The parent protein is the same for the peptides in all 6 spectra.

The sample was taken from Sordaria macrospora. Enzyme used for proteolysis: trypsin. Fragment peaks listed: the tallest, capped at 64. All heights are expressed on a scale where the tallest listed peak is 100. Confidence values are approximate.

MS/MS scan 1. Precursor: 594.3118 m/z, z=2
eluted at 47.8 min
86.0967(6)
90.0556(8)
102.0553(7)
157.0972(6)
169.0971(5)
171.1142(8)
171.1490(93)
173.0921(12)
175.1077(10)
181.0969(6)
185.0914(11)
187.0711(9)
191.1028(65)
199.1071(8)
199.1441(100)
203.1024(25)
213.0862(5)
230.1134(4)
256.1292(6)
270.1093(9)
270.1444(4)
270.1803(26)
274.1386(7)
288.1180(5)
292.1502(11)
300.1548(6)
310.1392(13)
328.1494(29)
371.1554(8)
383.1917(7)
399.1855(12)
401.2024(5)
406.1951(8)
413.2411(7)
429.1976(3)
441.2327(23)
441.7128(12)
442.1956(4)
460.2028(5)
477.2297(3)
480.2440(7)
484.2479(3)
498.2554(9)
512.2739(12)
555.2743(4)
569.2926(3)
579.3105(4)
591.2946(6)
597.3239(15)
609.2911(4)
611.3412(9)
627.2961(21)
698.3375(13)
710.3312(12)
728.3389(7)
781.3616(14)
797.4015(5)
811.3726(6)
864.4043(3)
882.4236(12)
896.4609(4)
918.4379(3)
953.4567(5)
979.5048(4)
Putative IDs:
1) VVAPTELGETTA 0.99
Identified fragments:
  86.0967 imm. L/I
  90.0556 y1
  102.0553 imm. E
  169.0971 int AP
  171.1142 int VA
  171.1490 a2
  173.0921 y2-H2O
  175.1077 int TT-CO
  181.0969 int PT-H2O
  185.0914 int TT-H2O
  187.0711 int GE
  191.1028 y2
  199.1071 int PT
  199.1441 b2
  203.1024 int TT
  270.1093 int GET-H2O
  270.1444 int APT
  270.1803 b3
  274.1386 y3-H2O
  288.1180 int GET
  292.1502 y3
  300.1548 int ELG
  310.1392 int PTE-H2O
  328.1494 int PTE
  399.1855 int APTE
  401.2024 int TELG
  429.1976 int ELGE
  441.2327 int PTEL
  460.2028 y5-H2O
  498.2554 int PTELG
  579.3105 b6-H2O
  591.2946 y6
  597.3239 b6
  627.2961 int PTELGE
  896.4609 b9
  918.4379 y9
  979.5048 b10-H2O

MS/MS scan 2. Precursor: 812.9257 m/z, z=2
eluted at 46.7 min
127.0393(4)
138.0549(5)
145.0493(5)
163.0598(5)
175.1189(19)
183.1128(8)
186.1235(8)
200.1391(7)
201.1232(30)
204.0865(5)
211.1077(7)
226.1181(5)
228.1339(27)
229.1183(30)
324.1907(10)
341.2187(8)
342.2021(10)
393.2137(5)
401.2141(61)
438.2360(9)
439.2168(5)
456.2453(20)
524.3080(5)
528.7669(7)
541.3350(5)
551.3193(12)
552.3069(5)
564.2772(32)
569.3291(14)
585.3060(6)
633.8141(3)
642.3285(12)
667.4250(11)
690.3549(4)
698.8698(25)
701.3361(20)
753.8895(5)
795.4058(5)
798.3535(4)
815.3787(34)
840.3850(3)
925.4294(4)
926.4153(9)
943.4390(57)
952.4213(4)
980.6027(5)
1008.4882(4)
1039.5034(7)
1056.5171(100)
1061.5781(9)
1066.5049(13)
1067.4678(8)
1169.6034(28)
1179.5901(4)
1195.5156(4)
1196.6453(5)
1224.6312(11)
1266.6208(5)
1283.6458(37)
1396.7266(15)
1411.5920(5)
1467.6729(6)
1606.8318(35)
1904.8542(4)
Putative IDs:
1) EVLNILQNHYPER 0.99
Identified fragments:
  175.1189 y1
  200.1391 int LN-CO
  201.1232 a2
  211.1077 b2-H2O
  228.1339 int LN
  229.1183 b2
  324.1907 b3-H2O
  341.2187 int LNI
  342.2021 b3
  401.2141 y3
  438.2360 b4-H2O
  439.2168 b4-NH3
  456.2453 b4
  528.7669 y8 2+
  541.3350 a5
  551.3193 b5-H2O
  552.3069 b5-NH3
  564.2772 y4
  569.3291 b5
  585.3060 y9 2+
  633.8141 y10-NH3 2+
  642.3285 y10 2+
  690.3549 y11-NH3 2+
  698.8698 y11 2+
  701.3361 y5
  798.3535 y6-NH3
  815.3787 y6
  925.4294 y7-H2O
  926.4153 y7-NH3
  943.4390 y7
  1039.5034 y8-NH3
  1056.5171 y8
  1061.5781 b9
  1169.6034 y9
  1196.6453 a10
  1224.6312 b10
  1266.6208 y10-NH3
  1283.6458 y10
  1396.7266 y11

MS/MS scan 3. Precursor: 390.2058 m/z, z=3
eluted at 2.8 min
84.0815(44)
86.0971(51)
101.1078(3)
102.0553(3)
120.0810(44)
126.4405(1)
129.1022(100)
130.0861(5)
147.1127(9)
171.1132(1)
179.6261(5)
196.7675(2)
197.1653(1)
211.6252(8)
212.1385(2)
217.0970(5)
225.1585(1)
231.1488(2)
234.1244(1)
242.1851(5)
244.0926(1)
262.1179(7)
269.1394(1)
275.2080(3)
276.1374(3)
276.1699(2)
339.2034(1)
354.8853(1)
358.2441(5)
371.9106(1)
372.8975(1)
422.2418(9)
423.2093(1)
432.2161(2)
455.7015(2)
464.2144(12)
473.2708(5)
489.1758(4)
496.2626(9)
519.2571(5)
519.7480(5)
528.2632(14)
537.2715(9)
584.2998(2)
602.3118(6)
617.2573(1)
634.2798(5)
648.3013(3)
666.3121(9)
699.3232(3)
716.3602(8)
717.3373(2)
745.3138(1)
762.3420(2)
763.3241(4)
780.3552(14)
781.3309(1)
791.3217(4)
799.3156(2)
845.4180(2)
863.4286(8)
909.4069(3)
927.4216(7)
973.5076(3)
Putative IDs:
1) LKFNEDM[+15.9949]KK 0.99
Identified fragments:
  84.0815 imm. K-NH3
  86.0971 imm. L/I
  101.1078 imm. K
  102.0553 imm. E
  120.0810 imm. F
  129.1022 y1-H2O
  130.0861 y1-NH3
  147.1127 y1
  179.6261 y3-CH4SO 2+
  211.6252 y3 2+
  225.1585 b2-NH3
  234.1244 int FN-CO
  242.1851 b2
  244.0926 int NE
  262.1179 int FN
  269.1394 y4 2+
  275.2080 y2
  276.1374 int M[+15.9949]K
  276.1699 int KF
  358.2441 y3-CH4SO
  422.2418 y3
  432.2161 y7-CH4SO 2+
  455.7015 y7-NH3 2+
  464.2144 y7 2+
  473.2708 y4-CH4SO
  496.2626 y8-CH4SO 2+
  519.2571 y4-H2O
  519.7480 y8-NH3 2+
  528.2632 y8 2+
  537.2715 y4
  602.3118 y5-CH4SO
  648.3013 y5-H2O
  666.3121 y5
  716.3602 y6-CH4SO
  762.3420 y6-H2O
  763.3241 y6-NH3
  780.3552 y6
  863.4286 y7-CH4SO
  909.4069 y7-H2O
  927.4216 y7

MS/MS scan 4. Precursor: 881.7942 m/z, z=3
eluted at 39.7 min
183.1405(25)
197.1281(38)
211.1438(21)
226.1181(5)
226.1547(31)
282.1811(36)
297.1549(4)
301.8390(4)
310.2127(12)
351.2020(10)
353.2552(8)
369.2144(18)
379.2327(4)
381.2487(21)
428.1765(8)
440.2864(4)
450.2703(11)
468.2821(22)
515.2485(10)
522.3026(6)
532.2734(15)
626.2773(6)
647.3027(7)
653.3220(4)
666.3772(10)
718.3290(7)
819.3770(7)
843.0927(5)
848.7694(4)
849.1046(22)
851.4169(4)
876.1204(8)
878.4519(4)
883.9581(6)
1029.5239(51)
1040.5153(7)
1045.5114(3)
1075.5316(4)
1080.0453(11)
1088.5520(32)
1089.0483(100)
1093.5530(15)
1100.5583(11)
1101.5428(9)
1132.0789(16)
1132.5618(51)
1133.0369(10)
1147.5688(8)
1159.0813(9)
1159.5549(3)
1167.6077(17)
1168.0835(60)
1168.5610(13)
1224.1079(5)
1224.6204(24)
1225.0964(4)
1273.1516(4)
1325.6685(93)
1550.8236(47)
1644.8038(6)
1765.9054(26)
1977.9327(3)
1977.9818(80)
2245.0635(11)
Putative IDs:
1) VPIASPTPDSQPKPQAPLTADQQEK 0.99
Identified fragments:
  197.1281 b2
  211.1438 int PI
  226.1181 int QP
  226.1547 int PK
  282.1811 int PIA
  297.1549 int PQA
  310.2127 b3
  353.2552 a4
  369.2144 int PIAS
  381.2487 b4
  428.1765 int PDSQ
  440.2864 a5
  450.2703 b5-H2O
  468.2821 b5
  515.2485 y4-NH3
  522.3026 int PKPQA
  532.2734 y4
  626.2773 int PTPDSQ
  647.3027 y5
  653.3220 int PDSQPK
  666.3772 b7
  718.3290 y6
  819.3770 y7
  848.7694 y24 3+
  876.1204 prec-NH3 3+
  878.4519 b9
  1029.5239 y9
  1075.5316 b11-H2O
  1080.0453 y20-NH3 2+
  1088.5520 y20 2+
  1093.5530 b11
  1100.5583 y10
  1132.0789 y21 2+
  1159.0813 y22-NH3 2+
  1224.1079 y23 2+
  1325.6685 y12
  1550.8236 y14
  1765.9054 y16
  1977.9818 y18

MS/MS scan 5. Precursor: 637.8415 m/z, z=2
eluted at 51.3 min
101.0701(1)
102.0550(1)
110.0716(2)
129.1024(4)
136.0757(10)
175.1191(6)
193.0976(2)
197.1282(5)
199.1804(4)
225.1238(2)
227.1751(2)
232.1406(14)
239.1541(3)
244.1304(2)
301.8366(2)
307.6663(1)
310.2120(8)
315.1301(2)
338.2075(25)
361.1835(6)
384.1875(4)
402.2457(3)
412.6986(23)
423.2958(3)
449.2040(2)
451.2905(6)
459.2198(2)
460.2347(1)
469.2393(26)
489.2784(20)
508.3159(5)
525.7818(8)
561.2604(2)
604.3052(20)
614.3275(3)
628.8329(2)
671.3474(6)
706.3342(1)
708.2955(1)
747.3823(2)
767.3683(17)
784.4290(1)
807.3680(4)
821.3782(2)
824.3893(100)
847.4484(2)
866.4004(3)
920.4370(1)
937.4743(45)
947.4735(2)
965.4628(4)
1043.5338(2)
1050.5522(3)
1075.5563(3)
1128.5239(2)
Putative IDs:
1) [-17.0265]-QIILGYDKEGR 0.99
Identified fragments:
  101.0701 imm. Q
  102.0550 imm. E
  136.0757 imm. Y
  175.1191 y1
  197.1282 a2
  199.1804 int II-CO
  225.1238 b2
  227.1751 int II
  232.1406 y2
  310.2120 a3
  338.2075 b3
  361.1835 y3
  384.1875 y6 2+
  412.6986 y7 2+
  423.2958 a4
  449.2040 int LGYD
  451.2905 b4
  460.2347 y8-H2O 2+
  469.2393 y8 2+
  489.2784 y4
  508.3159 b5
  525.7818 y9 2+
  604.3052 y5
  628.8329 prec-H2O 2+
  767.3683 y6
  807.3680 y7-NH3
  824.3893 y7
  937.4743 y8
  1043.5338 b9
  1050.5522 y9
Probable co-eluting peptide: SGVIHAGDEVYLGPDGLGR (3+, m/z 637.99): b3 244.1304, y4 402.2457, y6 614.3275, y7 671.3474, y8 784.4290, b9 866.4004, b10 965.4628

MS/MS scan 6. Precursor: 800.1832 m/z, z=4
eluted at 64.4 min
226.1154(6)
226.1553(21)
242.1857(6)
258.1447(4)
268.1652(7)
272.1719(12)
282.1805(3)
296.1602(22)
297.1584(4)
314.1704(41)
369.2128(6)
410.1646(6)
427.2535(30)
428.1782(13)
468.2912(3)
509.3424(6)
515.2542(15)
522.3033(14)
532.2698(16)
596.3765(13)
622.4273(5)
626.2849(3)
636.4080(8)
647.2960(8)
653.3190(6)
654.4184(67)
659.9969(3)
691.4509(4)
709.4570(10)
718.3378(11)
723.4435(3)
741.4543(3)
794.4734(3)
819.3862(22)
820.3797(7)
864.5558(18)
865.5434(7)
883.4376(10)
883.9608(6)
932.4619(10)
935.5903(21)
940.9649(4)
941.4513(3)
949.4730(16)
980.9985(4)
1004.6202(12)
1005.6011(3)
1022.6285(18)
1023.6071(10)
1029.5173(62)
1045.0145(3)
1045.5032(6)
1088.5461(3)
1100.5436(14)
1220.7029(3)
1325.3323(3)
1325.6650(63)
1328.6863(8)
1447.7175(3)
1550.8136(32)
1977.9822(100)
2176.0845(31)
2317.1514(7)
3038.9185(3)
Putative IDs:
1) [+42.0106]-ATVLKVPIASPTPDSQPKPQAPLTADQQEK 0.99
Identified fragments:
  226.1553 int PK
  242.1857 int LK
  258.1447 y2-H2O
  282.1805 int PIA
  296.1602 b3-H2O
  314.1704 b3
  369.2128 int PIAS
  427.2535 b4
  428.1782 int PDSQ
  468.2912 b9 2+
  515.2542 y9 2+
  522.3033 int PKPQA
  532.2698 y4
  636.4080 b6-H2O
  647.2960 y5
  653.3190 int PDSQPK
  654.4184 b6
  659.9969 y18 3+
  718.3378 y6
  819.3862 y7
  864.5558 b8
  932.4619 y8
  935.5903 b9
  940.9649 y17 2+
  1004.6202 b10-H2O
  1005.6011 b10-NH3
  1022.6285 b10
  1029.5173 y9
  1088.5461 y20 2+
  1100.5436 y10
  1220.7029 b12
  1325.6650 y12
  1550.8136 y14
  1977.9822 y18
  2176.0845 y20
  2317.1514 y22-NH3

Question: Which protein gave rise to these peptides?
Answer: CRAL-TRIO domain-containing protein (SMACR_03125, A0A8S8ZZQ3).

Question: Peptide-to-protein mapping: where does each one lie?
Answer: ATVLKVPIASPTPDSQPKPQAPLTADQQEK (2-31), VPIASPTPDSQPKPQAPLTADQQEK (7-31), QIILGYDKEGR (115-125), EVLNILQNHYPER (189-201), LKFNEDMKK (233-241), VVAPTELGETTA (386-397).

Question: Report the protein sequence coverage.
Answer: 19% of the sequence (75 out of 397 residues).